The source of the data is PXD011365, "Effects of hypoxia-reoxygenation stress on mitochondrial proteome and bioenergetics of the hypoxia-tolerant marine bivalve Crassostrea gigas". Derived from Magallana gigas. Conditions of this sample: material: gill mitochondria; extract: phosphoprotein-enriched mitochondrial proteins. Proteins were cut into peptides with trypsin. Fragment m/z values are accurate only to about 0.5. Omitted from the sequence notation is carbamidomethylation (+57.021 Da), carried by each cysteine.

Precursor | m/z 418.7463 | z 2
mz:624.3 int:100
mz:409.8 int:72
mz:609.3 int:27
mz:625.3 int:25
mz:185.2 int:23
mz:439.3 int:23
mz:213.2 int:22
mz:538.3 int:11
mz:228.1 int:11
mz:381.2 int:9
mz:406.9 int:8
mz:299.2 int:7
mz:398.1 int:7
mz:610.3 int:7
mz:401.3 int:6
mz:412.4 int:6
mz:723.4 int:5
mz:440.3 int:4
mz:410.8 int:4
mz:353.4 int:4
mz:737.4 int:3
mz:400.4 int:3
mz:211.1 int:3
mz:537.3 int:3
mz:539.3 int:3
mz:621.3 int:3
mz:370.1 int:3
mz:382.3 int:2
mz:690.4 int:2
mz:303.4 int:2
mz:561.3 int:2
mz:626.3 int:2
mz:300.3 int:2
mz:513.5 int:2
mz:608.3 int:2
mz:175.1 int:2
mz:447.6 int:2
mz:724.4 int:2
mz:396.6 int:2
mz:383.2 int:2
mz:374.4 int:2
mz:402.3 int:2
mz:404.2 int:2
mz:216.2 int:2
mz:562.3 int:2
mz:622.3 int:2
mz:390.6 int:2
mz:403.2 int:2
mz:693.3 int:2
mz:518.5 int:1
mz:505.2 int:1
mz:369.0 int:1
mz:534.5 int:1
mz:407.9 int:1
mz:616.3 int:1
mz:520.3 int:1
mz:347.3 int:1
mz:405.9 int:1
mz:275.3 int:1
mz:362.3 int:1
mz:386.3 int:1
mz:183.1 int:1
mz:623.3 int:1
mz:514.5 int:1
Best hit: VISYVQK, probability 98%
Theoretical neutral mass: 835.4804 Da; Mass error: -2.8 ppm; Explained intensity: 54%; Bonds covered: 4 of 6; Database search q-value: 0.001; Protein match: Mitochondria-eating protein (CGI_10021277, K1S0J9); Measured neutral mass: 835.478 Da; Residues whose order the peaks leave open: Y4-Q6
Assignments: {"y4": 537.3, "y5": 624.3, "y6": 737.4, "b2": 213.2, "b6": 690.4, "a2": 185.2, "p-18^2": 409.8, "y5 M+1": 625.3}